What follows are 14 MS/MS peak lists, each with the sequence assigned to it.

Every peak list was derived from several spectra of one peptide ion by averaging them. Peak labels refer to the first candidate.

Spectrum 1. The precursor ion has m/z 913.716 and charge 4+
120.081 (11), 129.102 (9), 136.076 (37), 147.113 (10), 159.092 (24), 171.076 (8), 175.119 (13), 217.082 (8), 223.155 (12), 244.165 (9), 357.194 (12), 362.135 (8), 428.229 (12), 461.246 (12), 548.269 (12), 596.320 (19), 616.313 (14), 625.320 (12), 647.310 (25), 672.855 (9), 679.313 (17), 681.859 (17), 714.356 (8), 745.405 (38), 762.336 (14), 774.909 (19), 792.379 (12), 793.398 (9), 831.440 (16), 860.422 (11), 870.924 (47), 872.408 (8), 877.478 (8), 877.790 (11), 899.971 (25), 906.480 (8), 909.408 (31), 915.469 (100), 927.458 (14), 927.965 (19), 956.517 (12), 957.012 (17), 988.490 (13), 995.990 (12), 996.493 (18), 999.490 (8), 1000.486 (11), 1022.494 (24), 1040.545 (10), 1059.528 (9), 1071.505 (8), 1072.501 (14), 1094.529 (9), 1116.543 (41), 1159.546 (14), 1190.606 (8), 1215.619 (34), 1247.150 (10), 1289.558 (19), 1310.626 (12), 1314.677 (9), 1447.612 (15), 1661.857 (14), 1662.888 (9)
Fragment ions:
| m/z | ion |
|---|---|
| 175.12 | y1 +R |
| 461.25 | y4 +TGQ |
| 647.31 | y6 +GE |
| 762.34 | y7 +D |
| 909.41 | y8 +F |
| 1022.49 | y9 +L |
| 1159.55 | y10 +H |
| 870.92 | y15++ |
| 927.46 | y16++ +L |
| 995.99 | y17++ +H |
| 625.32 | b12++ |
| 681.86 | b13++ +L |
| 774.91 | b14++ +W |
| 1661.86 | b15 +L |
| 831.44 | b15++ |
| 899.97 | b16++ +H |
| 956.52 | b17++ +L |
| 1190.61 | b21++ |
| 1247.15 | b22++ +L |
| 915.47 | b8-H2O |
| 616.31 | b12-H2O++ |
| 672.86 | b13-H2O++ |
| 120.08 | imm F |
| 159.09 | imm W |
| 927.97 | y16++ isotope |
| 957.01 | b17++ isotope |
| 996.49 | y17++ isotope |
| 1662.89 | b15 isotope |
Assignment: LAHQERPTAGSTLWLHLPENQLHLFDGETGQR (90%)
Bond coverage: 14 of 31

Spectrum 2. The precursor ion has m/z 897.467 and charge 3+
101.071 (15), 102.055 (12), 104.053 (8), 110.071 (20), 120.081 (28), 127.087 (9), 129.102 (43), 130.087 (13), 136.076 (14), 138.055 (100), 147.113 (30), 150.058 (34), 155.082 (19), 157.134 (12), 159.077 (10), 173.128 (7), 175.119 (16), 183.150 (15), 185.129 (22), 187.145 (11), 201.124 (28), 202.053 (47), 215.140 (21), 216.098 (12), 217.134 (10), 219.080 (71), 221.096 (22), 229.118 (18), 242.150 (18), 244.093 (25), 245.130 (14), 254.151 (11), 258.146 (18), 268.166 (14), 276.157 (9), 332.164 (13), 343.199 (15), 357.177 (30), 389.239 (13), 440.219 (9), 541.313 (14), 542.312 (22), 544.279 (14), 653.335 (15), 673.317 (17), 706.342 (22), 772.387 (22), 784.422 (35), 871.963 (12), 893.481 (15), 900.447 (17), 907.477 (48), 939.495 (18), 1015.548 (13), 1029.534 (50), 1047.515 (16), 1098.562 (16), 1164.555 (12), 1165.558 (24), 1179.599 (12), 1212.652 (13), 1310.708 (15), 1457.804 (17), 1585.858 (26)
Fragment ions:
| m/z | ion |
|---|---|
| 150.06 | y1 +M |
| 221.10 | y2 +A |
| 343.20 | b3 +KVD |
| 673.32 | b6 +DNT |
| 772.39 | b7 +V |
| 900.45 | b8 +Q |
| 1047.52 | b9 +F |
| 871.96 | b15++ |
| 907.48 | b16++ +A |
| 1029.53 | b18++ +PF |
| 440.22 | b4-H2O |
| 544.28 | internal PFLAD |
| 101.07 | imm Q |
| 102.06 | imm E |
| 104.05 | imm M |
| 120.08 | imm F |
Assignment: KVDDNTVQFVLTRPEAPFLADLAM (90%)
Bond coverage: 10 of 23
Species: Escherichia coli

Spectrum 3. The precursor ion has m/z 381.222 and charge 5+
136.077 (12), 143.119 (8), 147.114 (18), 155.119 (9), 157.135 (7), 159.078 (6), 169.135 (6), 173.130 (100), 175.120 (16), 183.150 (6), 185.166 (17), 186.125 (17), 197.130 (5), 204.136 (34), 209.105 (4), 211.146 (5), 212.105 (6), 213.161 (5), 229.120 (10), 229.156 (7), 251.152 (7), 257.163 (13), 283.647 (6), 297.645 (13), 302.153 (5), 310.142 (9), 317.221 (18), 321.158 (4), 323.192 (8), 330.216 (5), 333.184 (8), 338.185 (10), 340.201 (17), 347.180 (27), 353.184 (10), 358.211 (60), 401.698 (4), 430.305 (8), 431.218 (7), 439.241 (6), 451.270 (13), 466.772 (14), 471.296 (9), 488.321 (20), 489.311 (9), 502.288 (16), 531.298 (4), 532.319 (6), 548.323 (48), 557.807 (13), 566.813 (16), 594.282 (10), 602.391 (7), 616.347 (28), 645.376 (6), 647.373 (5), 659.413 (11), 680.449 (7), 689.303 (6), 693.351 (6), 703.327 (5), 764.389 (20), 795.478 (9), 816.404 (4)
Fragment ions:
| m/z | ion |
|---|---|
| 147.11 | y1 +K |
| 204.14 | y2 +G |
| 317.22 | y3 +L |
| 430.31 | y4 +L |
| 680.45 | y6 +HL |
| 795.48 | y7 +D |
| 466.77 | y8++ +H |
| 502.29 | y9++ +A |
| 566.81 | y10++ +E |
| 616.35 | y11++ +V |
| 186.13 | b2 +KG |
| 358.21 | b4 +TA |
| 471.30 | b5 +I |
| 557.81 | y10-H2O++ |
| 340.20 | b4-H2O |
| 330.22 | a4 |
Assignment: KGTAISLVEAHDHLLLGK (99%)
Bond coverage: 13 of 17
Species: Escherichia coli

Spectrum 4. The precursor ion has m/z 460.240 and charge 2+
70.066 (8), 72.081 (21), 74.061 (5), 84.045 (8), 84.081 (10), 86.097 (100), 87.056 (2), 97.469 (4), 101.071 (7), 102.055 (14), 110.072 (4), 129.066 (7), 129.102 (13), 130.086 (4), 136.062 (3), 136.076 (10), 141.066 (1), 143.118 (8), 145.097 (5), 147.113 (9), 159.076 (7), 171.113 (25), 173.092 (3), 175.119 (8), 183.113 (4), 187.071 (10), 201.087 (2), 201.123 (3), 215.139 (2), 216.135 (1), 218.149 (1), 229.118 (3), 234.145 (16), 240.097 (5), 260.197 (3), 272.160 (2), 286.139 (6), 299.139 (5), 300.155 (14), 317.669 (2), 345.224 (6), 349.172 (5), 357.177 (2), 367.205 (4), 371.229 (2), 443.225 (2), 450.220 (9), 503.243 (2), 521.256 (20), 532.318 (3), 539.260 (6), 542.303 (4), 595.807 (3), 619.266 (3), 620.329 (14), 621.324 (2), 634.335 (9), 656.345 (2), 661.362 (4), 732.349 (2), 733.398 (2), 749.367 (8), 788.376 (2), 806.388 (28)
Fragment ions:
| m/z | ion |
|---|---|
| 147.11 | y1 +K |
| 234.15 | y2 +S |
| 349.17 | y3 +D |
| 450.22 | y4 +T |
| 521.26 | y5 +A |
| 620.33 | y6 +V |
| 749.37 | y7 +E |
| 806.39 | y8 +G |
| 171.11 | b2 +LG |
| 300.16 | b3 +E |
| 129.10 | y1-H2O |
| 130.09 | y1-NH3 |
| 216.14 | y2-H2O |
| 503.24 | y5-H2O |
| 788.38 | y8-H2O |
| 143.12 | a2 |
| 272.16 | a3 |
| 145.10 | internal AT-CO |
| 159.08 | internal GE-CO |
| 173.09 | internal AT |
| 187.07 | internal GE |
| 201.12 | internal EV-CO |
| 229.12 | internal EV |
| 286.14 | internal GEV |
| 357.18 | internal GEVA |
| 72.08 | imm V |
| 74.06 | imm T |
| 84.05 | imm E-H2O |
| 84.08 | imm K-NH3 |
| 86.10 | imm L/I |
| 102.06 | imm E |
| 621.32 | y6 isotope |
Assignment: LGEVATDSK (99%)
Bond coverage: 8 of 8
Species: Escherichia coli

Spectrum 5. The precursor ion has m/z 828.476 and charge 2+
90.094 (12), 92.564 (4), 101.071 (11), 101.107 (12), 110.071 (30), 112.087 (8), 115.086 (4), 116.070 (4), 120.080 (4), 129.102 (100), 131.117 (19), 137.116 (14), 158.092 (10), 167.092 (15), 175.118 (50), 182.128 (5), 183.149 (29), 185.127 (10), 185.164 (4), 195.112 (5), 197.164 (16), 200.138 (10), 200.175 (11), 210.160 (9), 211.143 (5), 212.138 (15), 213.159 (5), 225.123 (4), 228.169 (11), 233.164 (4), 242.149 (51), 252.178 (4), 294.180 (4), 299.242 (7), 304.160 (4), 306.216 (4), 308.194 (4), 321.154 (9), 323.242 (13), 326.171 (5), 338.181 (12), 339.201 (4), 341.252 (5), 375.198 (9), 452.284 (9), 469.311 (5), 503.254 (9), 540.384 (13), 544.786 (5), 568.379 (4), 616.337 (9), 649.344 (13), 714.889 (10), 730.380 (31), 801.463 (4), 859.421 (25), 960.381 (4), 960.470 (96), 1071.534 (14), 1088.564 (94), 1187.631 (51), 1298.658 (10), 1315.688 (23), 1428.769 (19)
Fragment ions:
| m/z | ion |
|---|---|
| 175.12 | y1 +R |
| 304.16 | y2 +E |
| 375.20 | y3 +A |
| 503.25 | y4 +Q |
| 616.34 | y5 +L |
| 730.38 | y6 +N |
| 859.42 | y7 +E |
| 960.47 | y8 +T |
| 1088.56 | y9 +K |
| 544.79 | y9++ |
| 1187.63 | y10 +V |
| 1315.69 | y11 +Q |
| 1428.77 | y12 +L |
| 714.89 | y12++ |
| 228.17 | b2 +KV |
| 341.25 | b3 +L |
| 469.31 | b4 +Q |
| 568.38 | b5 +V |
| 158.09 | y1-NH3 |
| 1071.53 | y9-NH3 |
| 1298.66 | y11-NH3 |
| 649.34 | y11-H2O++ |
| 210.16 | b2-H2O |
| 211.14 | b2-NH3 |
| 323.24 | b3-H2O |
| 452.28 | b4-NH3 |
| 101.11 | a1 |
| 200.18 | a2 |
| 540.38 | a5 |
| 185.16 | internal VL-CO |
| 213.16 | internal VL |
| 242.15 | internal LQ |
| 101.07 | imm Q |
| 112.09 | imm R-NH3 |
Assignment: KVLQVKTENLQAER (99%)
Bond coverage: 12 of 13
Species: Escherichia coli

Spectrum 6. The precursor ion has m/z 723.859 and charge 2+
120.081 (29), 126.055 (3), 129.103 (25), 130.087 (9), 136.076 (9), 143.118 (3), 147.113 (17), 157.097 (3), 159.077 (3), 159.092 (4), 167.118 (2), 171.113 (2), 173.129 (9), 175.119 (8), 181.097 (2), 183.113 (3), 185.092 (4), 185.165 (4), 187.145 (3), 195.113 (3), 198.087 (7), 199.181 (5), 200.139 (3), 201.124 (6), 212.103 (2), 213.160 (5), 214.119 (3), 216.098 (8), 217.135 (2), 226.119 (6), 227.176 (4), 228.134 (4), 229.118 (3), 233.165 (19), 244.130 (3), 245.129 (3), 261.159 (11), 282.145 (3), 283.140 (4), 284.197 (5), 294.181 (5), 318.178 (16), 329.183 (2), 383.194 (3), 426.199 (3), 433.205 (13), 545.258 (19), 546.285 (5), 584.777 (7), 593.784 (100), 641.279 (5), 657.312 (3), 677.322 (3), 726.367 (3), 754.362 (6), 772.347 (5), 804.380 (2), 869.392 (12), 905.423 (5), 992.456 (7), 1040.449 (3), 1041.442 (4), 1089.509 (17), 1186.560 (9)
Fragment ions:
| m/z | ion |
|---|---|
| 147.11 | y1 +K |
| 318.18 | y3 +GN |
| 433.21 | y4 +N(deam) |
| 546.29 | y5 +L |
| 804.38 | y7 +EE |
| 905.42 | y8 +T |
| 992.46 | y9 +S |
| 1089.51 | y10 +P |
| 545.26 | y10++ |
| 593.78 | y11++ +P |
| 261.16 | b2 +LF |
| 1186.56 | b11 |
| 129.10 | y1-H2O |
| 130.09 | y1-NH3 |
| 244.13 | y2-NH3 |
| 584.78 | y11-H2O++ |
| 233.17 | a2 |
| 157.10 | internal PS-CO |
| 167.12 | internal PP-CO |
| 185.09 | internal PS |
| 195.11 | internal PP |
| 201.12 | internal LN(deam)-CO |
| 217.14 | internal FP-CO |
| 229.12 | internal LN(deam) |
| 245.13 | internal FP |
| 282.15 | internal PPS |
| 383.19 | internal PPST |
| 641.28 | internal PPSTEE |
| 657.31 | internal PSTEEL |
| 120.08 | imm F |
Assignment: LFPPSTEELN(deam)GNK (95%)
Bond coverage: 10 of 12

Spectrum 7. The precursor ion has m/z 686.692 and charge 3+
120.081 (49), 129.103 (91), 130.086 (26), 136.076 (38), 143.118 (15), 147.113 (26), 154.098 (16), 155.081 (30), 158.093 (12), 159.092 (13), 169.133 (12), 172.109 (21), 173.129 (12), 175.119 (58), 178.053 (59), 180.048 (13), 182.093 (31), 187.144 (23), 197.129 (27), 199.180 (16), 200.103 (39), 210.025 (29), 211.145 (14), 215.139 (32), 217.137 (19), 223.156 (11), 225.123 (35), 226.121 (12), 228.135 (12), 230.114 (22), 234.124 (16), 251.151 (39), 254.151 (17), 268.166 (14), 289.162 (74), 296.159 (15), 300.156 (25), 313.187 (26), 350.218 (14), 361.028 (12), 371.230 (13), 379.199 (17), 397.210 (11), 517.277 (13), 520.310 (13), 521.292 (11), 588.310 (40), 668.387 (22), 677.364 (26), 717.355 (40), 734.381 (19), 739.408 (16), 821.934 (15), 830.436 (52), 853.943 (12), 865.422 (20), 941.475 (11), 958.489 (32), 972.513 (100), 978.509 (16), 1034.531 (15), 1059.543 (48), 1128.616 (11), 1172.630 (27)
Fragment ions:
| m/z | ion |
|---|---|
| 147.11 | y1 +K |
| 520.31 | y5 |
| 251.15 | b2 +LH |
| 865.42 | b7 |
| 978.51 | b8 +L |
| 129.10 | y1-H2O |
| 130.09 | y1-NH3 |
| 159.09 | y3-H2O++ |
| 853.94 | b15-NH3++ |
| 223.16 | a2 |
| 120.08 | imm F |
Assignment: LHERDDVLQAVFDKGTSK (90%)
Bond coverage: 5 of 17
Species: Escherichia coli

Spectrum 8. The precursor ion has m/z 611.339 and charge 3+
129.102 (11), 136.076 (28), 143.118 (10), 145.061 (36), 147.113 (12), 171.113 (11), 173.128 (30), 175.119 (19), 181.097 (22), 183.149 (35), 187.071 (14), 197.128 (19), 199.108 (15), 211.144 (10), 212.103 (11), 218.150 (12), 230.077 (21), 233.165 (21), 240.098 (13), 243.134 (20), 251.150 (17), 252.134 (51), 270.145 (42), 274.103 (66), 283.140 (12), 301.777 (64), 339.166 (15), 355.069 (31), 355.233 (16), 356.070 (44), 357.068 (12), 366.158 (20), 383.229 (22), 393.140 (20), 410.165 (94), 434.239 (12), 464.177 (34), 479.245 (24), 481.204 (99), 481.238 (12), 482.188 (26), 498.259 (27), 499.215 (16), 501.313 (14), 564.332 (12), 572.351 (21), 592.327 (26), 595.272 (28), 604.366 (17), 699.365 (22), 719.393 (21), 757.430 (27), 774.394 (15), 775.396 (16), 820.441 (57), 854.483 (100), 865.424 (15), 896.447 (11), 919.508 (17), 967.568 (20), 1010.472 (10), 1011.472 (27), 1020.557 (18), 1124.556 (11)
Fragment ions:
| m/z | ion |
|---|---|
| 147.11 | y1 +K |
| 218.15 | y2 +A |
| 604.37 | y6 |
| 719.39 | y7 +D |
| 820.44 | y8 +T |
| 919.51 | y9 +V |
| 1020.56 | y10 +T |
| 243.13 | b2 +LE |
| 699.37 | b7 |
| 129.10 | y1-H2O |
Assignment: LEQASGLITVTDATTLAK (90%)
Bond coverage: 9 of 17
Species: Escherichia coli

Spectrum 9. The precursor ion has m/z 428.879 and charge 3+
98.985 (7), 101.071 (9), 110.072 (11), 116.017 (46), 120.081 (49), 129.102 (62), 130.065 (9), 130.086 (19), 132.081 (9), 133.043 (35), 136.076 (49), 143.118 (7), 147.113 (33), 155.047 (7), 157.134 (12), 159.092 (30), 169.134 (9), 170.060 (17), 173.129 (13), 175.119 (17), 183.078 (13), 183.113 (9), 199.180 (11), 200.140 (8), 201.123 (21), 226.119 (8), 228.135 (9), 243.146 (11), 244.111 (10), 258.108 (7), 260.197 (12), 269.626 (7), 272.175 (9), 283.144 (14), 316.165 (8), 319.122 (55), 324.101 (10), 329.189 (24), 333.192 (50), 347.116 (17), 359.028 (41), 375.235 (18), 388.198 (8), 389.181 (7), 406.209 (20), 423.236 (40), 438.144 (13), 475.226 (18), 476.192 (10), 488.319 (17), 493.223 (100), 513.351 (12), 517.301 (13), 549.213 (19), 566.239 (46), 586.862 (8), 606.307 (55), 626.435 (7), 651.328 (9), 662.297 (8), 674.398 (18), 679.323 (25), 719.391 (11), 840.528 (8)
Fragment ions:
| m/z | ion |
|---|---|
| 147.11 | y1 +K |
| 333.19 | y2 +W |
| 493.22 | y3 +C(cam) |
| 606.31 | y4 +I |
| 719.39 | y5 +L |
| 243.15 | b2 +KN |
| 406.21 | b3 +Y |
| 566.24 | b4 +C(cam) |
| 679.32 | b5 +L |
| 129.10 | y1-H2O |
| 130.09 | y1-NH3 |
| 316.17 | y2-NH3 |
| 476.19 | y3-NH3 |
| 226.12 | b2-NH3 |
| 388.20 | b3-H2O |
| 389.18 | b3-NH3 |
| 549.21 | b4-NH3 |
| 662.30 | b5-NH3 |
| 651.33 | a5 |
| 438.14 | internal NYC(cam) |
| 133.04 | imm C(cam) |
| 136.08 | imm Y |
| 159.09 | imm W |
Assignment: KNYC(cam)LIC(cam)WK (99%)
Bond coverage: 7 of 8
Species: Escherichia coli

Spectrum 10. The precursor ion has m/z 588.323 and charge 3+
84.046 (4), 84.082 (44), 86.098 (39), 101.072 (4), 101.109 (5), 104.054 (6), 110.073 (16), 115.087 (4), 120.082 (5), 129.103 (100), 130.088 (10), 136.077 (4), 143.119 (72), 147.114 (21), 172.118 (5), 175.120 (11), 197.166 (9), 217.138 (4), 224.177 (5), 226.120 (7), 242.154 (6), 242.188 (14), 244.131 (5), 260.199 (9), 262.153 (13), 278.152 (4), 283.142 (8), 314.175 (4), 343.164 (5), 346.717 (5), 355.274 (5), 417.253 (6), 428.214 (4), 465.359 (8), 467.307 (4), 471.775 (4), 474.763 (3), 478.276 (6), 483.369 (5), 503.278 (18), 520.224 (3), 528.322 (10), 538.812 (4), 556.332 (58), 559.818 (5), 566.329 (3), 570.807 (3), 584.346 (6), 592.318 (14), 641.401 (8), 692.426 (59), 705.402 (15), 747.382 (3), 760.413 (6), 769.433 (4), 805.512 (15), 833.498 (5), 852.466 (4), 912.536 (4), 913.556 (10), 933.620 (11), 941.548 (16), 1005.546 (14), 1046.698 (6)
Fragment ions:
| m/z | ion |
|---|---|
| 147.11 | y1 +K |
| 260.20 | y2 +L |
| 478.28 | y4 +AM(ox) |
| 592.32 | y5 +N |
| 705.40 | y6 +I |
| 833.50 | y7 +K |
| 417.25 | y7++ |
| 474.76 | y8++ +D |
| 1005.55 | y9 +G |
| 503.28 | y9++ |
| 559.82 | y10++ +I |
| 129.10 | y1-H2O |
| 130.09 | y1-NH3 |
| 242.19 | y2-H2O |
| 528.32 | y5-CH4SO |
| 641.40 | y6-CH4SO |
| 941.55 | y9-CH4SO |
| 143.12 | a2 |
| 343.16 | internal GIGD |
| 84.08 | imm K-NH3 |
| 86.10 | imm L/I |
| 101.11 | imm K |
| 104.05 | imm M |
Assignment: LGM(ox)AAKGIGDKINAM(ox)LK (99%)
Bond coverage: 9 of 16
Species: Escherichia coli

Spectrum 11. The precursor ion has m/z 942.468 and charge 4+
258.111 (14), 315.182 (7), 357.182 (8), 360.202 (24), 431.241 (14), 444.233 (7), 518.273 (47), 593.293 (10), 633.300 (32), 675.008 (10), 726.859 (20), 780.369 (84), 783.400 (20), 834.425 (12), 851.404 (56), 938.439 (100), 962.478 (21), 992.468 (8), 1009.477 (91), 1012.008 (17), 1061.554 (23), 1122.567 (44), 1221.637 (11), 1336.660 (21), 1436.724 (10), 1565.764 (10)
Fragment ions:
| m/z | ion |
|---|---|
| 360.20 | y3 +GQR |
| 431.24 | y4 +A |
| 518.27 | y5 +S |
| 633.30 | y6 +D |
| 780.37 | y7 +F |
| 851.40 | y8 +A |
| 938.44 | y9 +S |
| 1009.48 | y10 +A |
| 1122.57 | y11 +L |
| 1221.64 | y12 +V |
| 1336.66 | y13 +D |
| 258.11 | internal EQ |
| 357.18 | internal EQV |
Assignment: LIAETGGMN(deam)AMIVDSSALTEQVVVDVLASAFDSAGQR (90%)
Bond coverage: 11 of 36
Species: Escherichia coli

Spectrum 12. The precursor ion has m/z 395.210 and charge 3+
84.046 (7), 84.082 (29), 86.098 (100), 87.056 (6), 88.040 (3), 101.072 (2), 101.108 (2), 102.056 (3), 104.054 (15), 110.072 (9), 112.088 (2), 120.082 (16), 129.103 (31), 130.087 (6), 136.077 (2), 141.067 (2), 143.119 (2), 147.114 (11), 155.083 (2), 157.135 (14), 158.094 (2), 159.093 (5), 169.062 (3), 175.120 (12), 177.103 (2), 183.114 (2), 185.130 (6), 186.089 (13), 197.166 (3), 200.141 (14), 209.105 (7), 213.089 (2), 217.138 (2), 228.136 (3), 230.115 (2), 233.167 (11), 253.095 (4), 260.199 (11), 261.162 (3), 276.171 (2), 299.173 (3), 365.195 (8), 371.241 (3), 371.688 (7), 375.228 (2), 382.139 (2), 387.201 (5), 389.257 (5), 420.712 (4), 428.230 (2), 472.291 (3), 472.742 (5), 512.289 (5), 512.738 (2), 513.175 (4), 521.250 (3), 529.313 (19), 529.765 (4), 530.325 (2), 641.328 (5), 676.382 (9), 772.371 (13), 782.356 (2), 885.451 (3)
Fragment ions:
| m/z | ion |
|---|---|
| 147.11 | y1 +K |
| 260.20 | y2 +L |
| 375.23 | y3 +D |
| 512.29 | y4 +H |
| 641.33 | y5 +E |
| 772.37 | y6 +M |
| 885.45 | y7 +I |
| 185.13 | b2 +LA |
| 299.17 | b3 +N |
| 129.10 | y1-H2O |
| 130.09 | y1-NH3 |
| 157.14 | a2 |
| 158.09 | internal AN-CO |
| 186.09 | internal AN |
| 200.14 | internal NI-CO |
| 228.14 | internal NI |
| 253.10 | internal HD |
| 382.14 | internal EHD |
| 513.18 | internal MEHD |
| 84.05 | imm E-H2O |
| 84.08 | imm K-NH3 |
| 86.10 | imm L/I |
| 87.06 | imm N |
| 88.04 | imm D |
| 101.11 | imm K |
| 102.06 | imm E |
| 104.05 | imm M |
| 110.07 | imm H |
Assignment: LANIMEHDLK (99%)
Bond coverage: 8 of 9

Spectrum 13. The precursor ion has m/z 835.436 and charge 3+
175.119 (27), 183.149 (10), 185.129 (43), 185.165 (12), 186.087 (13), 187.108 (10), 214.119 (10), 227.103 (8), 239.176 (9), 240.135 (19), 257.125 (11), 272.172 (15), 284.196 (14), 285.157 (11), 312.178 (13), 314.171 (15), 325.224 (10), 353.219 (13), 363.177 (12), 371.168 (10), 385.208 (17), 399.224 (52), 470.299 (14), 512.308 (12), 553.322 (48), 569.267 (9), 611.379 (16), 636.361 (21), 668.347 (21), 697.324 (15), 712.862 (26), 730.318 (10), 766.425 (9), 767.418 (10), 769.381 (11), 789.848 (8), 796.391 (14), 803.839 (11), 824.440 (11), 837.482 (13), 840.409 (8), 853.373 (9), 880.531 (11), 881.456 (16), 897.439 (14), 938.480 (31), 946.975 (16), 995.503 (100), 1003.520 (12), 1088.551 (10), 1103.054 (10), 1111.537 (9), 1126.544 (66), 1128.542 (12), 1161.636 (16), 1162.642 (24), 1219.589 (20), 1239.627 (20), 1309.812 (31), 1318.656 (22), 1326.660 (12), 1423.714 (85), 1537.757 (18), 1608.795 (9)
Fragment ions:
| m/z | ion |
|---|---|
| 175.12 | y1 +R |
| 312.18 | y2 +H |
| 553.32 | y5 +GAI |
| 668.35 | y6 +D |
| 767.42 | y7 +V |
| 824.44 | y8 +G |
| 881.46 | y9 +G |
| 938.48 | y10 +G |
| 995.50 | y11 +G |
| 1126.54 | y12 +M |
| 1239.63 | y13 +L |
| 1326.66 | y14 +S |
| 1423.71 | y15 +P |
| 1537.76 | y16 +N |
| 769.38 | y16++ |
| 1608.80 | y17 +A |
| 185.13 | b2 +LA |
| 284.20 | b3 +V |
| 399.22 | b4 +D |
| 611.38 | b6 +VI |
| 796.39 | y17-NH3++ |
| 186.09 | internal AN |
| 214.12 | internal GGV |
| 257.13 | internal AAN |
| 314.17 | internal VDV |
| 385.21 | internal AVDV |
Assignment: LAVDVIVN(deam)AANPSLMGGGGVDGAIHR (98%)
Bond coverage: 19 of 25
Species: Escherichia coli

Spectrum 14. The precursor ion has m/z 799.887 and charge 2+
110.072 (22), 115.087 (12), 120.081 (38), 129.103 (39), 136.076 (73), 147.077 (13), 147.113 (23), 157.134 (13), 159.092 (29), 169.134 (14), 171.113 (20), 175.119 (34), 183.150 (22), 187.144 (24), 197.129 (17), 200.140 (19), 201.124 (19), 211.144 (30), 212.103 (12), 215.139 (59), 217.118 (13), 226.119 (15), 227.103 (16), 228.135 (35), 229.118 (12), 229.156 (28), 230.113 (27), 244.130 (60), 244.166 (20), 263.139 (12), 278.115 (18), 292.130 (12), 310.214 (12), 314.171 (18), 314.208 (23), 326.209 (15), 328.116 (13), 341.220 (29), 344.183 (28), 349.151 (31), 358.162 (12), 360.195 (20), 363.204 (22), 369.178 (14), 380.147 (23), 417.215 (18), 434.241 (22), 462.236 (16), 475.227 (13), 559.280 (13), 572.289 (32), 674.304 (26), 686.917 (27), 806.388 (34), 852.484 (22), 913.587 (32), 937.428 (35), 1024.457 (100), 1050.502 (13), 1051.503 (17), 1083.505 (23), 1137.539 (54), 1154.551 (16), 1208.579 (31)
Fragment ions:
| m/z | ion |
|---|---|
| 175.12 | y1 +R |
| 806.39 | y7 |
| 937.43 | y8 +M |
| 1024.46 | y9 +S |
| 1137.54 | y10 +L |
| 1208.58 | y11 +A |
| 171.11 | b2 +LG |
| 228.14 | b3 +G |
| 462.24 | b5 +YA |
| 200.14 | a3 |
| 434.24 | a5 |
| 278.12 | internal GGY |
| 292.13 | internal GYA |
| 349.15 | internal GGYA |
| 136.08 | imm Y |
Assignment: LGGYALSMSNAEVMR (99%)
Bond coverage: 8 of 14

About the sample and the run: The sample originates from Escherichia coli. Fragmented by HCD.